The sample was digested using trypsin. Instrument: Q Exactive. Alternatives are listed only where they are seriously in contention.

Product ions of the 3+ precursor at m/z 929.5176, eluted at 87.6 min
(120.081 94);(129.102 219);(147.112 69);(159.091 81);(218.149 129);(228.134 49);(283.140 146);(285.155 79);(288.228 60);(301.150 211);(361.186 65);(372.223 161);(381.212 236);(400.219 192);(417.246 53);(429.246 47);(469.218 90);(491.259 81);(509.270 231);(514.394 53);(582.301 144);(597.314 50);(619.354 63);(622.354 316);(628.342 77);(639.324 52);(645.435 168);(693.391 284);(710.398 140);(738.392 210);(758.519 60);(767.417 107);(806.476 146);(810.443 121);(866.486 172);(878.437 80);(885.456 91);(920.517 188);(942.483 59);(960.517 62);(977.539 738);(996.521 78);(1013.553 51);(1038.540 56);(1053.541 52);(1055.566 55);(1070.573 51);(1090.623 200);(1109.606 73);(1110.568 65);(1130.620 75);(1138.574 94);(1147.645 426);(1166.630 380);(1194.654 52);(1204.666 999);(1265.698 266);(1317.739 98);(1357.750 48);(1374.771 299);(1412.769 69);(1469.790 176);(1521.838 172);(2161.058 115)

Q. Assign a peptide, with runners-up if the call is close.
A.
1. VSNVKPGQWLGVFGIGGLGNLALQYAK, almost certain

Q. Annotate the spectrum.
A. 120.081 [immonium F] | 129.102 [y1-18] | 147.112 [y1] | 159.091 [immonium W] | 218.149 [y2] | 228.134 [int NL] | 283.140 [b3-18] | 285.155 [int LGN] | 301.150 [b3] | 361.186 [int GVFG] | 372.223 [a4] | 381.212 [y3] | 400.219 [b4] | 417.246 [int LGVF] | 429.246 [int SNVK] | 469.218 [int PGQW] | 491.259 [y4-18] | 509.270 [y4] | 582.301 [int PGQWL] | 622.354 [y5] | 639.324 [int PGQWLG] | 693.391 [y6] | 806.476 [y7] | 810.443 [b8] | 920.517 [y8] | 960.517 [y9-17] | 977.539 [y9] | 996.521 [b9] | 1090.623 [y10] | 1109.606 [b10] | 1130.620 [y11-17] | 1147.645 [y11] | 1166.630 [b11] | 1194.654 [b24-18^2] | 1204.666 [y12] | 1265.698 [b12] | 1317.739 [y13] | 1357.750 [y14-17] | 1374.771 [y14] | 1412.769 [b13] | 1469.790 [b14] | 1521.838 [y15]

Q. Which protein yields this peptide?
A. Alcohol dehydrogenase (adh, Q99W07), residues 156 to 182.

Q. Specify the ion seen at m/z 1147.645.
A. Peak at m/z 1147.645, assigned y11: the last 11 residues (GLGNLALQYAK), charge 1+.